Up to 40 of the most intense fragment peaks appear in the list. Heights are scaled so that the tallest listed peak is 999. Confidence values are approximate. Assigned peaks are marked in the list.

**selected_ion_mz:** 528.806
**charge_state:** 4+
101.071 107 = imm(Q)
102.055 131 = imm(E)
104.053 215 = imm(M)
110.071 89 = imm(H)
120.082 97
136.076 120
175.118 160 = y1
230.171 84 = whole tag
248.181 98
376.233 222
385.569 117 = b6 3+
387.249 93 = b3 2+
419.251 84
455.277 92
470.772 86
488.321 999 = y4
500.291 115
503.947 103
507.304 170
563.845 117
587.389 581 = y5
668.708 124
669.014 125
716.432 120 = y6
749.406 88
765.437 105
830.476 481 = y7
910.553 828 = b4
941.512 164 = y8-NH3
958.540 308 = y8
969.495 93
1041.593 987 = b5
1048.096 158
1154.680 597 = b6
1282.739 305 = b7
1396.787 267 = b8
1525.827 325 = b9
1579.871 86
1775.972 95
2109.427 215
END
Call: (tmt)-GK(tmt)EHMIQNEVSILR (confidence 99%)
Modified residues: a TMT 6/10/11-plex tag on the N-terminus and a TMT 6/10/11-plex tag on K2
Theoretical neutral mass: 2111.1927 Da
Bonds covered: 9 of 13
From protein: Serine/threonine-protein kinase DCLK1 (Dclk1, Q9JLM8)
Taxon: Mus musculus
Residues the ladder does not order: G1-E3, S11-L13

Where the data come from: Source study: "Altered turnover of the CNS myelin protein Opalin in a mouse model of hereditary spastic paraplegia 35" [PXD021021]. The sample originates from Mus musculus. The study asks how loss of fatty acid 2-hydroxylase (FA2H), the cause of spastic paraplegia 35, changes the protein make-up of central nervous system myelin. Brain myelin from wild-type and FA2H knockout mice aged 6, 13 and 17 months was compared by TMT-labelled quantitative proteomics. Recorded for this sample: material: brain myelin; mixed conditions: wild type and FA2H knockout at 6, 13 and 17 months. Proteolysis was carried out with trypsin. The spectra were recorded on LTQ Orbitrap Velos. Fragment m/z values are singly charged equivalents where a charge could be assigned, and as recorded otherwise.